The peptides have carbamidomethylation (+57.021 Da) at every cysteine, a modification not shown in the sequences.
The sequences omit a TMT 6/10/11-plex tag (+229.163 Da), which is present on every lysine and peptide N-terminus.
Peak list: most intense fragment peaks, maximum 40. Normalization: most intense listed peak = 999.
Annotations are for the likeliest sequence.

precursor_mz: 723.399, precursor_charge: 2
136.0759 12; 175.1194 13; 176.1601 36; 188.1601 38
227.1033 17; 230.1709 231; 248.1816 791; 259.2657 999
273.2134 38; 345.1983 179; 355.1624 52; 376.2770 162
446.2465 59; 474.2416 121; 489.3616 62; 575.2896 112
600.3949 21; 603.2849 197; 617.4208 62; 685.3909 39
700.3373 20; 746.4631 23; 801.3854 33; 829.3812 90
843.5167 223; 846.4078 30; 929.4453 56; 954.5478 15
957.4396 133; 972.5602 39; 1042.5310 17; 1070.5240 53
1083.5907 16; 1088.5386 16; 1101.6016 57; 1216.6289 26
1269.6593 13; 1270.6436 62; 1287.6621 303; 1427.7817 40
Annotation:
230.1709 → cleaved tag
843.5167 → y5
603.2849 → b3
345.1983 → b1
376.2770 → y1
957.4396 → b6
474.2416 → b2
575.2896 → a3
829.3812 → b5
489.3616 → y2
617.4208 → y3
446.2465 → a2
1101.6016 → y7
929.4453 → a6
1070.5240 → b7
355.1624 → PEQ internal
972.5602 → y6
801.3854 → a5
746.4631 → y4
600.3949 → y3-NH3
700.3373 → b4
1042.5310 → a7
1083.5907 → y7-H2O
954.5478 → y6-H2O
Best candidate: DEEPEQIK
Certainty: 99%
Modifications: only the fixed ones | Intensity explained: 45% | Backbone bonds with an ion: 7 of 7 | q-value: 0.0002 | Organism: Bacillus subtilis | Order not fixed by the main ion series: none

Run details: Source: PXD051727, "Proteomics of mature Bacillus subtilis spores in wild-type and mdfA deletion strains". This sample is of Bacillus subtilis PY79 origin. Sample conditions: strain: PY79; material: mature spores; extract: high pH reversed-phase peptide fraction; fraction: 1. The sample was digested using trypsin. MS used: Orbitrap Fusion.